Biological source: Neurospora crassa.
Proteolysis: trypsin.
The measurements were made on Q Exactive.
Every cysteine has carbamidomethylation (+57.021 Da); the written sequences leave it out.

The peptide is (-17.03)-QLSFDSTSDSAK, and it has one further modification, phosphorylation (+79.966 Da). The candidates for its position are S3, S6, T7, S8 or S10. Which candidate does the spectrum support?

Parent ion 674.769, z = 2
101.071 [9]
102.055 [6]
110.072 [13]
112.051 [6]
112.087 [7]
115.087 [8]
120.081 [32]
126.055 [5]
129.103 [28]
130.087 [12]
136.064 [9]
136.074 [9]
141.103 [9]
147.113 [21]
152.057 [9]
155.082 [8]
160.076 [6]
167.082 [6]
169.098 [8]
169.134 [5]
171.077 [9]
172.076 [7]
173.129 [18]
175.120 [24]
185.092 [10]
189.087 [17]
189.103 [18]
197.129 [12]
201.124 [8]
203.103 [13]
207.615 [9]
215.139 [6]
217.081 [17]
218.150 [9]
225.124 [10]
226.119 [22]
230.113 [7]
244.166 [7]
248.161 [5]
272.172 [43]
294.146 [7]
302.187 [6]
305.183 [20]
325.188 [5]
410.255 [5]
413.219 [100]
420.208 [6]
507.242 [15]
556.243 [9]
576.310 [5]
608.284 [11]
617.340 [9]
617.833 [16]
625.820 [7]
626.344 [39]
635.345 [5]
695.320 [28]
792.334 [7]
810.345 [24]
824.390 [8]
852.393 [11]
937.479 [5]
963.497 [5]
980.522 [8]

Putting the modification on S3 matches y7 at 695.320 and y8 at 810.345; putting it on S6 does not. y6 at 608.284, y7 at 695.320 and y8 at 810.345 will fit S3 but will not fit T7. S3 accounts for y5 at 507.242, y7 at 695.320 and y8 at 810.345, which S8 cannot do. Position of the modification: S3. Written out: (-17.03)-QLS(+79.97)FDSTSDSAK.

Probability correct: 99%
What each peak is:
147.11	y1
218.15	y2
305.18	y3
420.21	y4
507.24	y5
608.28	y6
695.32	y7
810.35	y8
225.12	b2
129.10	y1-H2O
130.09	y1-NH3
201.12	y2-NH3
792.33	y8-H2O
294.15	b3-H3PO4
556.24	b5-H3PO4
197.13	a2
101.07	imm(Q)
120.08	imm(F)